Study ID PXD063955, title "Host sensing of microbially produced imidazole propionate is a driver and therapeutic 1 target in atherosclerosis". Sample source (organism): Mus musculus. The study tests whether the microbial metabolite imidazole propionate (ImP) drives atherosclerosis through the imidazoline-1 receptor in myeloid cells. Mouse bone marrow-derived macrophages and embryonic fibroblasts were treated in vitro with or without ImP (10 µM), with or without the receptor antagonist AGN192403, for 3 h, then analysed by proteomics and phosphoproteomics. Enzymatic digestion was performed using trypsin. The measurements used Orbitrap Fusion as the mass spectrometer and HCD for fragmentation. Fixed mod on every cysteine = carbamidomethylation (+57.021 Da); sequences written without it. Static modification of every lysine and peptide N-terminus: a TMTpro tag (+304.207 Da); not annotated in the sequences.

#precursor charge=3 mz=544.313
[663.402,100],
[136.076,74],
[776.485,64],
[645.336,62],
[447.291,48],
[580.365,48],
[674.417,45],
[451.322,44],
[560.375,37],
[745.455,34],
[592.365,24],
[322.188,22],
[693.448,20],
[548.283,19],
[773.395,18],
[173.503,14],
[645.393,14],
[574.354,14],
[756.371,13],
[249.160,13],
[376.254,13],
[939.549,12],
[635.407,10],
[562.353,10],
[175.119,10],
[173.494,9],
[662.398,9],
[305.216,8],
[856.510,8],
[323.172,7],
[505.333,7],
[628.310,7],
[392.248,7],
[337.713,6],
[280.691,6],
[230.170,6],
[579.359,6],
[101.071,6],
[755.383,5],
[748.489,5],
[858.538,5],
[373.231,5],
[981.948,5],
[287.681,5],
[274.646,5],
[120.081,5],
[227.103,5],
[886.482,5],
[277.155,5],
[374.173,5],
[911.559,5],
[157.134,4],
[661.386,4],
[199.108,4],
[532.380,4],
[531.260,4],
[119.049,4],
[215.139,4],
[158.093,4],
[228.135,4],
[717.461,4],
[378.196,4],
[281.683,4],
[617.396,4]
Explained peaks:
645.336,y5
447.291,b2
674.417,b4
560.375,b3
745.455,b5
322.188,y2
548.283,y4
773.395,y6
756.371,y6-NH3
376.254,b1
175.119,y1
305.216,intact tag
323.172,y5²⁺
628.310,y5-NH3
101.071,immonium Q
755.383,y6-H2O
858.538,b6
274.646,y4²⁺
120.081,immonium F
886.482,y7
374.173,int PEF
532.380,a3
531.260,y4-NH3
158.093,y1-NH3
717.461,a5
378.196,y6-H2O²⁺
ID: AALNALQPPEFR (secure)
Modified residues: only the fixed ones
Elemental formula: C68[13C]7H120N18[15N]2O20
Calculated mass: 1629.9163 Da
Bond coverage: 10 of 11
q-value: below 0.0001
Protein match: Vacuolar ATPase assembly integral membrane protein Vma21 (Vma21, Q78T54)
Neutral mass: 1629.917 Da
Order not shown by the fragments: P9-E10
Probable co-eluting peptide: SLSAIYLEK (3+), giving y1 451.322, b2 505.333, y2 580.365, b3 592.365, b4 663.402, y3 693.448, b5 776.485, y4 856.510, b6 939.549